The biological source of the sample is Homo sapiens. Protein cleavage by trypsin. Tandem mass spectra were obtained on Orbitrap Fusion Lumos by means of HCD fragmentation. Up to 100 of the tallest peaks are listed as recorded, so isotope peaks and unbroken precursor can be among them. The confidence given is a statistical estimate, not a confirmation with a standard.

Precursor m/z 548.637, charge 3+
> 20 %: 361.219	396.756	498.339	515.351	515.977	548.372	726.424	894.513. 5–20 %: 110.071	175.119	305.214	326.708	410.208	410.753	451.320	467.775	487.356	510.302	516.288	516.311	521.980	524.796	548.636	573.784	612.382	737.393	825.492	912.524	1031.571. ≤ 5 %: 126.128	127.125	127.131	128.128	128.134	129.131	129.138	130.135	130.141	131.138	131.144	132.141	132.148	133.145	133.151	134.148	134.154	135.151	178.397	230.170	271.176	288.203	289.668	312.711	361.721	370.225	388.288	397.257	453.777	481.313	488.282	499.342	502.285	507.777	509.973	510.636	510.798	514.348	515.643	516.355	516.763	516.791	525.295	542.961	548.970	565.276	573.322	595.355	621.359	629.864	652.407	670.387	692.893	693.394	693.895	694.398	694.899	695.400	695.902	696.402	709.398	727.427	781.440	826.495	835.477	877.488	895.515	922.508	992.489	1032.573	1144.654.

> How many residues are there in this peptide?
11 residues in total.

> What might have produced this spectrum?
(tmtpro)-PLHS(ph)VNNPILR
Estimated probability: 99%
Also possible: none

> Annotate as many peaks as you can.
175.12 [y1]; 288.20 [y2]; 498.34 [y4]; 612.38 [y5]; 726.42 [y6]; 825.49 [y7]; 992.49 [y8]; 565.28 [y9(2+)]; 515.35 [b2]; 652.41 [b3]; 326.71 [b3(2+)]; 410.21 [b4(2+)]; 516.76 [b6(2+)]; 573.78 [b7(2+)]; 271.18 [y2-NH3]; 481.31 [y4-NH3]; 595.36 [y5-NH3]; 709.40 [y6-NH3]; 894.51 [y8-H3PO4]; 1031.57 [y9-H3PO4]; 516.29 [y9-H3PO4(2+)]; 1144.65 [y10-H3PO4]; 361.22 [b4-H3PO4(2+)]; 410.75 [b5-H3PO4(2+)]; 467.78 [b6-H3PO4(2+)]; 524.80 [b7-H3PO4(2+)]; 573.32 [b8-H3PO4(2+)]; 629.86 [b9-H3PO4(2+)]; 487.36 [a2]; 515.98 [parent-H3PO4(3+)]; 542.96 [parent-NH3(3+)]; 548.64 [parent(3+)]; 110.07 [immonium H]; 305.21 [whole tag]; 126.13 [reporter ion]; 127.13 [reporter ion]; 127.13 [reporter ion]; 128.13 [reporter ion]; 128.13 [reporter ion]; 129.13 [reporter ion]; 129.14 [reporter ion]; 130.14 [reporter ion]; 130.14 [reporter ion]; 131.14 [reporter ion]; 131.14 [reporter ion]; 132.14 [reporter ion]; 132.15 [reporter ion]; 133.15 [reporter ion]; 133.15 [reporter ion]; 134.15 [reporter ion]; 134.15 [reporter ion]; 135.15 [reporter ion]; 361.72 [b4-H3PO4(2+) 13C]; 499.34 [y4 13C]; 516.31 [parent-H3PO4(3+) 13C]; 525.30 [b7-H3PO4(2+) 13C]; 548.97 [parent(3+) 13C]; 727.43 [y6 13C]; 826.50 [y7 13C]; 895.52 [y8-H3PO4 13C]; 1032.57 [y9-H3PO4 13C]

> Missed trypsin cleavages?
The peptide contains none.

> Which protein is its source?
MAP kinase-activated protein kinase 5 (MAPKAPK5, Q8IW41), residues 351 to 361.

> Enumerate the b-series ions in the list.
b2, b3, b4, b6 and b7.

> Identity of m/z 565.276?
The m/z 565.276 peak is y9(2+), meaning the last 9 residues (HSVNNPILR), charge 2+.